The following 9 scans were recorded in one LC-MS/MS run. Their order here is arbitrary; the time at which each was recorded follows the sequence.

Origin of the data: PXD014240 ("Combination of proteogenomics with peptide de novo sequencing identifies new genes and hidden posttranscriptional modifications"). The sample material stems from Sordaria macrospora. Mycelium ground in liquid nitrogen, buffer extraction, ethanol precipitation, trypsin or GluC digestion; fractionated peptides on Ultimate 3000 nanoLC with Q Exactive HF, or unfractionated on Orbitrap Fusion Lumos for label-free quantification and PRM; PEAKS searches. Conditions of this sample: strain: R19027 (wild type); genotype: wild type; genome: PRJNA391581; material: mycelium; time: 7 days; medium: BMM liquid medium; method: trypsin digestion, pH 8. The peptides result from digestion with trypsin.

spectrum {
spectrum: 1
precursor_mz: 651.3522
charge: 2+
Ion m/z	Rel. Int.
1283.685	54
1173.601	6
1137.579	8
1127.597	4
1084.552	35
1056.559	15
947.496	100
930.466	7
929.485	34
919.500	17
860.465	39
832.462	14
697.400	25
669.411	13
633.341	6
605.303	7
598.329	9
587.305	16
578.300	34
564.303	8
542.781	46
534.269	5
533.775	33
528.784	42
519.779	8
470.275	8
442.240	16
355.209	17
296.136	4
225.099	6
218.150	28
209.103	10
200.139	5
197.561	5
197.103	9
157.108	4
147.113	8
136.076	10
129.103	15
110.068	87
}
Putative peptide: RIAEQVYSHAK
Assignment confidence: 99%
Ions assigned: 129.103 = y1-H2O | 136.076 = imm(Y) | 147.113 = y1 | 197.103 = internal-SH-CO | 200.139 = y2-H2O | 209.103 = internal-HA | 218.150 = y2 | 225.099 = internal-SH | 296.136 = internal-SHA | 355.209 = y3 | 442.240 = y4 | 470.275 = b4 | 533.775 = b9-H2O²⁺ | 534.269 = b9-NH3²⁺ | 542.781 = b9²⁺ | 564.303 = y10-H2O²⁺ | 578.300 = b10²⁺ | 598.329 = b5 | 605.303 = y5 | 697.400 = b6 | 832.462 = a7 | 860.465 = b7 | 919.500 = a8 | 929.485 = b8-H2O | 930.466 = b8-NH3 | 947.496 = b8 | 1056.559 = a9 | 1084.552 = b9 | 1127.597 = y10-H2O | 1137.579 = b10-H2O
RT (min): 6.4

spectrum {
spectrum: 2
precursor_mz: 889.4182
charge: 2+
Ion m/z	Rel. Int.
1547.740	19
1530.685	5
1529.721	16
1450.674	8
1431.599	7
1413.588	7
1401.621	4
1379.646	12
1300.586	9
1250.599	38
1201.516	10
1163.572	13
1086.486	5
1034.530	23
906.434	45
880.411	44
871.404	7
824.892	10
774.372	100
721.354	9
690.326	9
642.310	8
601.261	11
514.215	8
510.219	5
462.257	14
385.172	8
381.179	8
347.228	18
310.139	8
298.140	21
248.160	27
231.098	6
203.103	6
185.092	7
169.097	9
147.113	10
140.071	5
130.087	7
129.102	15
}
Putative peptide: ETPAESEKGQC(cam)VDVTK
Assignment confidence: 99%
Ions assigned: 129.102 = y1-H2O | 130.087 = y1-NH3 | 147.113 = y1 | 169.097 = internal-PA | 203.103 = a2 | 231.098 = b2 | 248.160 = y2 | 298.140 = internal-PAE | 310.139 = b3-H2O | 347.228 = y3 | 381.179 = b4-H2O | 385.172 = internal-PAES | 462.257 = y4 | 510.219 = b5-H2O | 514.215 = internal-PAESE | 642.310 = internal-PAESEK | 690.326 = y12²⁺ | 721.354 = y6 | 774.372 = y14²⁺ | 824.892 = y15²⁺ | 880.411 = p-H2O²⁺ | 906.434 = y8 | 1034.530 = y9 | 1163.572 = y10 | 1250.599 = y11 | 1379.646 = y12 | 1413.588 = b13-H2O | 1431.599 = b13 | 1450.674 = y13 | 1529.721 = y14-H2O | 1530.685 = b14 | 1547.740 = y14
RT (min): 11.0

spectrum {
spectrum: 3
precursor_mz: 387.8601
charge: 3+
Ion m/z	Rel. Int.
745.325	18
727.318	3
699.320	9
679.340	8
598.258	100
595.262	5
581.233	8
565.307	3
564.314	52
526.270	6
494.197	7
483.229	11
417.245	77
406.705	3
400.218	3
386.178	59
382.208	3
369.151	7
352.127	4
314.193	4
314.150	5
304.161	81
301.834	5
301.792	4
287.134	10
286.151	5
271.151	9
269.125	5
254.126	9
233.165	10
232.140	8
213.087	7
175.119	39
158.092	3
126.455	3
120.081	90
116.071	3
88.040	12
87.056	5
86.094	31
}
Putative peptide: NRDPDFLER
Assignment confidence: 99%
Ions assigned: 86.094 = imm(L/I) | 87.056 = a1 | 88.040 = imm(D) | 120.081 = imm(F) | 158.092 = y1-NH3 | 175.119 = y1 | 213.087 = internal-DP | 254.126 = b2-NH3 | 271.151 = b2 | 286.151 = y2-H2O | 287.134 = y2-NH3 | 304.161 = y2 | 369.151 = b3-NH3 | 386.178 = b3 | 400.218 = y3-NH3 | 417.245 = y3 | 483.229 = b4 | 564.314 = y4 | 581.233 = b5-NH3 | 598.258 = b5 | 679.340 = y5 | 727.318 = b6-H2O | 745.325 = b6
RT (min): 20.3

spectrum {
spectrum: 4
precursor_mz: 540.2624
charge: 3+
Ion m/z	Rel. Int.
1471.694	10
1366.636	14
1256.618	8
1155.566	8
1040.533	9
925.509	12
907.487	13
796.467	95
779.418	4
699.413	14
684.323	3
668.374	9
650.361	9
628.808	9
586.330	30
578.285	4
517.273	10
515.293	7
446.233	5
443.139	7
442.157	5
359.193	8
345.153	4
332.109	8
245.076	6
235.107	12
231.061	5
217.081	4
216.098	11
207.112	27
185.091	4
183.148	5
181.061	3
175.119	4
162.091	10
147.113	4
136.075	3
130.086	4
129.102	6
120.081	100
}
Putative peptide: FSQTDDEPIARPDK
Assignment confidence: 99%
Ions assigned: 120.081 = imm(F) | 129.102 = y1-H2O | 130.086 = y1-NH3 | 147.113 = y1 | 207.112 = a2 | 216.098 = internal-SQ | 217.081 = internal-TD | 231.061 = internal-DD | 235.107 = b2 | 245.076 = internal-DE | 332.109 = internal-TDD | 345.153 = b3-H2O | 359.193 = y3 | 515.293 = y4 | 578.285 = y10²⁺ | 586.330 = y5 | 628.808 = y11²⁺ | 650.361 = internal-PIARPD | 684.323 = y12-NH3²⁺ | 699.413 = y6 | 796.467 = y7 | 925.509 = y8 | 1040.533 = y9 | 1155.566 = y10 | 1256.618 = y11 | 1471.694 = y13
RT (min): 20.9

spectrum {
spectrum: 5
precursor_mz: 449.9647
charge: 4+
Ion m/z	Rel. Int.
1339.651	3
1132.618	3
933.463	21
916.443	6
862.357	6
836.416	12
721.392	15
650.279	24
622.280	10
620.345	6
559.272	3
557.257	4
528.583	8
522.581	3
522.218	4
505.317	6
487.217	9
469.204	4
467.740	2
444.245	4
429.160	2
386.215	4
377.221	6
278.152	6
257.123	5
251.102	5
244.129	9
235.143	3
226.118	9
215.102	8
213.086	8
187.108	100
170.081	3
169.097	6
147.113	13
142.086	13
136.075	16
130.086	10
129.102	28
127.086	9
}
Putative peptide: DVGADKDYPDTDKVMK
Assignment confidence: 99%
Ions assigned: 129.102 = y1-H2O | 130.086 = y1-NH3 | 136.075 = imm(Y) | 147.113 = y1 | 187.108 = a2 | 213.086 = internal-PD | 215.102 = b2 | 244.129 = a3 | 278.152 = y2 | 377.221 = y3 | 429.160 = internal-PDTD | 444.245 = internal-TDKV | 505.317 = y4 | 522.218 = internal-DKDY | 557.257 = internal-PDTDK | 620.345 = y5 | 721.392 = y6 | 836.416 = y7 | 916.443 = y8-NH3 | 933.463 = y8 | 1339.651 = y11
RT (min): 22.1

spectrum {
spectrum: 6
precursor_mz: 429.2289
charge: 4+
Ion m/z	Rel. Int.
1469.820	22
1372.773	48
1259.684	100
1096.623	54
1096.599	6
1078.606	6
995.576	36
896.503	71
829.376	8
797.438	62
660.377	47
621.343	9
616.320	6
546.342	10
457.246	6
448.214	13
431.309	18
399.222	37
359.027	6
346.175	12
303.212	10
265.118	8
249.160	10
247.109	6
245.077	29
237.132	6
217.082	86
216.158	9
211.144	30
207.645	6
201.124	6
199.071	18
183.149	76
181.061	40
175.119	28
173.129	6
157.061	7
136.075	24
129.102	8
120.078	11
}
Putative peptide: DEPLYTVVHNDKKR
Assignment confidence: 99%
Ions assigned: 136.075 = imm(Y) | 173.129 = internal-TV-CO | 175.119 = y1 | 183.149 = internal-PL-CO | 201.124 = internal-TV | 207.645 = y3-NH3²⁺ | 211.144 = internal-PL | 216.158 = y3²⁺ | 217.082 = a2 | 237.132 = internal-VH | 245.077 = b2 | 247.109 = internal-YT-H2O | 265.118 = internal-YT | 303.212 = y2 | 399.222 = y6²⁺ | 431.309 = y3 | 621.343 = y10-H2O²⁺ | 660.377 = y5 | 797.438 = y6 | 896.503 = y7 | 995.576 = y8 | 1078.606 = y9-H2O | 1096.623 = y9 | 1259.684 = y10 | 1372.773 = y11 | 1469.820 = y12
RT (min): 17.4

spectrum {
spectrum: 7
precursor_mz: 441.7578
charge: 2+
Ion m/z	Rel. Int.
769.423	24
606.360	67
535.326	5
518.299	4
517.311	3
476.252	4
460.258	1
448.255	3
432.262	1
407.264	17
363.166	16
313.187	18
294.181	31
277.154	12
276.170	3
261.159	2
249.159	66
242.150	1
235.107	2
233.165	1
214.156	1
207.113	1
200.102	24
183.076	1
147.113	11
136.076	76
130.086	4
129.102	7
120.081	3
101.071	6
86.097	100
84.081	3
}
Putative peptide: LYAQIFK
Assignment confidence: 99%
Ions assigned: 84.081 = imm(K-NH3) | 86.097 = imm(L/I) | 101.071 = imm(Q) | 120.081 = imm(F) | 129.102 = y1-H2O | 130.086 = y1-NH3 | 136.076 = imm(Y) | 147.113 = y1 | 200.102 = internal-AQ | 207.113 = internal-YA-CO | 214.156 = internal-QI-CO | 233.165 = internal-IF-CO | 235.107 = internal-YA | 242.150 = internal-QI | 249.159 = a2 | 261.159 = internal-IF | 276.170 = y2-H2O | 277.154 = b2 | 294.181 = y2 | 313.187 = internal-AQI | 363.166 = internal-YAQ | 407.264 = y3 | 448.255 = a4 | 460.258 = internal-AQIF | 476.252 = b4 | 517.311 = y4-H2O | 518.299 = y4-NH3 | 535.326 = y4 | 606.360 = y5 | 769.423 = y6
RT (min): 41.3

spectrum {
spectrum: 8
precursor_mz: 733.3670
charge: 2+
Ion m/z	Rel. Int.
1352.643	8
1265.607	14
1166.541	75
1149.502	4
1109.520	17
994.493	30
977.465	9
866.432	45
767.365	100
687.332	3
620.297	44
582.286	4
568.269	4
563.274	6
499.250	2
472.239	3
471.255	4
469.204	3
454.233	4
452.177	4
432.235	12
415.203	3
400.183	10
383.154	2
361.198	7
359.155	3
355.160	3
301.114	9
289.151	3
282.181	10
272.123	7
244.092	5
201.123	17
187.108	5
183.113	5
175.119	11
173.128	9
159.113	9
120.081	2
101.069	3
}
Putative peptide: LSVGDQVFGMAWR
Assignment confidence: 99%
Ions assigned: 120.081 = imm(F) | 159.113 = internal-SV-CO | 173.128 = a2 | 175.119 = y1 | 183.113 = b2-H2O | 187.108 = internal-SV | 201.123 = b2 | 244.092 = internal-DQ | 272.123 = internal-VGD | 282.181 = b3-H2O | 301.114 = internal-GDQ | 359.155 = internal-SVGD | 361.198 = y2 | 400.183 = internal-VGDQ | 432.235 = y3 | 454.233 = b5-H2O | 472.239 = b5 | 563.274 = y4 | 582.286 = b6-H2O | 620.297 = y5 | 767.365 = y6 | 866.432 = y7 | 977.465 = y8-NH3 | 994.493 = y8 | 1109.520 = y9 | 1166.541 = y10 | 1265.607 = y11 | 1352.643 = y12
RT (min): 74.0

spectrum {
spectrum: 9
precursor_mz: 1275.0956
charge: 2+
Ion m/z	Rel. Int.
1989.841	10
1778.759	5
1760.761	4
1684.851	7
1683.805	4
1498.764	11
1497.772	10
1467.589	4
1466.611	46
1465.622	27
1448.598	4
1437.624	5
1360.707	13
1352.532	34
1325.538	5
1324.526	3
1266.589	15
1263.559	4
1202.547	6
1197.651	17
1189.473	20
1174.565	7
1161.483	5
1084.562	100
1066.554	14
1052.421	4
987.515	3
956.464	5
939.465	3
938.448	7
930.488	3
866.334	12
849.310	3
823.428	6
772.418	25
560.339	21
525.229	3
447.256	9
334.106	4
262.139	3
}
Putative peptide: SDMFAENAWHYIPGGTPDLGKDK
Assignment confidence: 99%
Ions assigned: 262.139 = y2 | 334.106 = b3 | 447.256 = y4 | 525.229 = internal-PGGTPD | 560.339 = y5 | 772.418 = y7 | 849.310 = b8-NH3 | 866.334 = b8 | 930.488 = y9 | 987.515 = y10 | 1052.421 = b9 | 1066.554 = y11-H2O | 1084.562 = y11 | 1161.483 = a10 | 1189.473 = b10 | 1197.651 = y12 | 1266.589 = p-NH3²⁺ | 1352.532 = b11 | 1360.707 = y13 | 1437.624 = a12 | 1448.598 = b12-NH3 | 1465.622 = b12 | 1497.772 = y14 | 1498.764 = y14+i | 1989.841 = b18
RT (min): 62.9